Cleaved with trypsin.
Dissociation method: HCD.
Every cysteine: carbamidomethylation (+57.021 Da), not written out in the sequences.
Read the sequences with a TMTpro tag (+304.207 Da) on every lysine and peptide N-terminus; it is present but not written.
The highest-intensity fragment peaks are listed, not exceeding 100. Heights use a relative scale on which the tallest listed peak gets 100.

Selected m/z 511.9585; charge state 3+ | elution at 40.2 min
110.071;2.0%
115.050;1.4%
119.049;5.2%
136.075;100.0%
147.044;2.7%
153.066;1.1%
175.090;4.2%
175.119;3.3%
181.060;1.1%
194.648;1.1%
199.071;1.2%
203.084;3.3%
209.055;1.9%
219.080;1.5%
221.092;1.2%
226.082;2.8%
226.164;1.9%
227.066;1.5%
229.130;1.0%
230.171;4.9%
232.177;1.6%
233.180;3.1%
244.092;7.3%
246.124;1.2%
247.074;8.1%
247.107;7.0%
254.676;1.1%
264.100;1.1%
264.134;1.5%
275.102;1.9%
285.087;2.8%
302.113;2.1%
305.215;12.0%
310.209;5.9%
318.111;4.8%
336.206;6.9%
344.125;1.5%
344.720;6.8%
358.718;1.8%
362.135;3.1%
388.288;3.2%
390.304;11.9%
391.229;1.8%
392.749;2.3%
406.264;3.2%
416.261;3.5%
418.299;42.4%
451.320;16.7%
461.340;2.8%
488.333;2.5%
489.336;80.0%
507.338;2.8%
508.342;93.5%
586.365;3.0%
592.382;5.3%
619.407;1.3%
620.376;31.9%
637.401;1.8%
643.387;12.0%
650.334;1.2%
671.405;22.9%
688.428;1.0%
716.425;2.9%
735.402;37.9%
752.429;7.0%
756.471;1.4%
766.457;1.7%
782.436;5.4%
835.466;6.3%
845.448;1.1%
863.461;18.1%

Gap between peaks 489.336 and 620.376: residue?
The peaks are 131.040 apart, matching methionine (M) with residue mass 131.040.

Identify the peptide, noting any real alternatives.
1. IAMDQYGK 99%

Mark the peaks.
136.075: immonium Y, 508.342: y2, 489.336: b2, 418.299: b1, 735.402: b4, 620.376: b3, 671.405: y3, 863.461: b5, 451.320: y1, 305.215: intact tag, 390.304: a1, 247.074: MD internal, 244.092: DQ internal, 336.206: y3++, 835.466: a5, 782.436: y4-NH3, 592.382: a3, 318.111: AMD internal, 175.090: AM-CO internal, 203.084: AM internal, 461.340: a2, 226.164: y1++, 219.080: MD-CO internal, 221.092: YG internal, 845.448: b5-H2O, 254.676: y2++

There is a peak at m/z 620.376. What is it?
m/z 620.376 = b3; the first 3 residues (IAM), charge 1+.

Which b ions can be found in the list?
b1, b2, b3, b4 and b5.

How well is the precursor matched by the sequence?
Expected m/z 511.9579; deviation +1.2 ppm.

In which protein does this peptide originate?
DnaJ homolog subfamily C member 13 (DNAJC13, O75165), residues 686 to 693.